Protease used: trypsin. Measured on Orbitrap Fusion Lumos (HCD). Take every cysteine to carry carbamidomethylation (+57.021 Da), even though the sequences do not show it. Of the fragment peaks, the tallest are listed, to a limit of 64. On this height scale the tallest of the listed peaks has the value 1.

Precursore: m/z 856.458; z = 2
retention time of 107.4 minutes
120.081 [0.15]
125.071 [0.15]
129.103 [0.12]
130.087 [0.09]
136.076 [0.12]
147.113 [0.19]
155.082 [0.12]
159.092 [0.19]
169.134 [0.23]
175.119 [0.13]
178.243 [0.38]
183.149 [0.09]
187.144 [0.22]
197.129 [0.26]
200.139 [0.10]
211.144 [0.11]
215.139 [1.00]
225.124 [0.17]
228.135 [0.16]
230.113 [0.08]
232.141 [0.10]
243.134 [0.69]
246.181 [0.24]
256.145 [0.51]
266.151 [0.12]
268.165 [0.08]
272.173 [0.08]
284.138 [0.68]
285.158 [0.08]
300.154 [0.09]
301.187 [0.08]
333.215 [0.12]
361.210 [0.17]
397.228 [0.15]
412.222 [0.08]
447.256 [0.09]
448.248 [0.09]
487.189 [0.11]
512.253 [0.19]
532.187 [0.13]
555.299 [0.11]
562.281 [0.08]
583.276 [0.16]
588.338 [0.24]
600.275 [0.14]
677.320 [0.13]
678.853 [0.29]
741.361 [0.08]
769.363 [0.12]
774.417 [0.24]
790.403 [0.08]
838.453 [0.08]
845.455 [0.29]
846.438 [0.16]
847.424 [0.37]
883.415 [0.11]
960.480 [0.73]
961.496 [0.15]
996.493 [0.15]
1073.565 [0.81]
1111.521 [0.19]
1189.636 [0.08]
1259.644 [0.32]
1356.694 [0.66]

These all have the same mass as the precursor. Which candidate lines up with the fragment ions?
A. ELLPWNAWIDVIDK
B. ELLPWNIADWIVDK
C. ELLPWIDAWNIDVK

The answer is ELLPWIDAWNIDVK, option C.

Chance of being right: 0.99
Assigned peaks: 129.103 (y1-18); 130.087 (y1-17); 147.113 (y1); 159.092 (imm(W)); 183.149 (internal-LP-28); 200.139 (internal-NI-28); 211.144 (internal-LP); 215.139 (a2); 225.124 (b2-18); 228.135 (internal-NI); 243.134 (b2); 246.181 (y2); 256.145 (internal-PW-28); 284.138 (internal-PW); 300.154 (internal-IDA); 361.210 (y3); 512.253 (internal-PWID); 588.338 (y5); 678.853 (y11^2); 774.417 (y6); 845.455 (y7); 960.480 (y8); 1073.565 (y9); 1259.644 (y10); 1356.694 (y11)